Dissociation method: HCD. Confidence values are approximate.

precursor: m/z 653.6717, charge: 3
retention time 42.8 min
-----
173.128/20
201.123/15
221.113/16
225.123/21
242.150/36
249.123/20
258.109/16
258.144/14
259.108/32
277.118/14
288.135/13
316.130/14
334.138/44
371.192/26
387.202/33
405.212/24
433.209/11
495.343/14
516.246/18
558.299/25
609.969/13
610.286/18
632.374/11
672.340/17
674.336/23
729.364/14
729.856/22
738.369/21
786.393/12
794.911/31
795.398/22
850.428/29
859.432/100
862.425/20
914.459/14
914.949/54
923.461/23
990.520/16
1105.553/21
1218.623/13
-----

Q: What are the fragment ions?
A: {"632.374": "y5", "862.425": "y7 +DD", "990.520": "y8 +K", "1105.553": "y9 +D", "1218.623": "y10 +L", "674.336": "y11(2+) +E", "738.369": "y12(2+) +Q", "794.911": "y13(2+) +I", "859.432": "y14(2+) +E", "923.461": "y15(2+) +Q", "242.150": "b2 +IQ", "371.192": "b3 +E", "729.364": "y12-18(2+)", "729.856": "y12-17(2+)", "786.393": "y13-17(2+)", "850.428": "y14-18(2+)", "914.459": "y15-18(2+)", "914.949": "y15-17(2+)", "225.123": "b2-17", "173.128": "SL-28 internal", "201.123": "SL internal", "258.109": "QE internal"}

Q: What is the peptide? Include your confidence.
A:
* IQEIQELDKDDESLRK (confident)

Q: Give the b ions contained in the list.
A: b2 and b3.